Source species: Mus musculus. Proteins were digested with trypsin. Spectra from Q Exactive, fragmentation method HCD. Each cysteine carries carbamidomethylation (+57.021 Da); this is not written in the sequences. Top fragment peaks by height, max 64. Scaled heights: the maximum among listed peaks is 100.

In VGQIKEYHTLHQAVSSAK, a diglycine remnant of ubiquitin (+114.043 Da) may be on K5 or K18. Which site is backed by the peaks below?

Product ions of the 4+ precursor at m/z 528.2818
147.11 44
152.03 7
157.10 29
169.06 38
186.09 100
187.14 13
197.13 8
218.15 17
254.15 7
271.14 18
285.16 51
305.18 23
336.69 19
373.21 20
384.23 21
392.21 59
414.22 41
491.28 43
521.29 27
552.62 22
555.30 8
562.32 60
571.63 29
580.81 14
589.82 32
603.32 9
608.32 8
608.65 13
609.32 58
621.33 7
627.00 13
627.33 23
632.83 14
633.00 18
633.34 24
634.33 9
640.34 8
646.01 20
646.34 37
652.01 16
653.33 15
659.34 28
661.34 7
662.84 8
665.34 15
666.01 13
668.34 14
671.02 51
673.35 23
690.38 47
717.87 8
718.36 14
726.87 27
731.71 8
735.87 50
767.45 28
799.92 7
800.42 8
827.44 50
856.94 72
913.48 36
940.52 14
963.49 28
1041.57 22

Modified at K5: VGQIK[GG]EYHTLHQAVSSAK. Modification at K5 explains y4 at 392.21, y6 at 562.32 and y13++ at 735.87; modification at K18 does not.

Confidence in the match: secure, 99%
Annotated peaks: 147.11 y1, 218.15 y2, 305.18 y3, 392.21 y4, 491.28 y5, 562.32 y6, 690.38 y7, 827.44 y8, 414.22 y8++, 940.52 y9, 1041.57 y10, 521.29 y10++, 589.82 y11++, 735.87 y13++, 856.94 y14++, 571.63 y14+++, 913.48 y15++, 609.32 y15+++, 652.01 y16+++, 671.02 y17+++, 157.10 b2, 285.16 b3, 673.35 y7-NH3, 336.69 y7-H2O++, 580.81 y11-H2O++, 662.84 y12-NH3++, 726.87 y13-H2O++, 633.34 b10-H2O++, 186.09 int GQ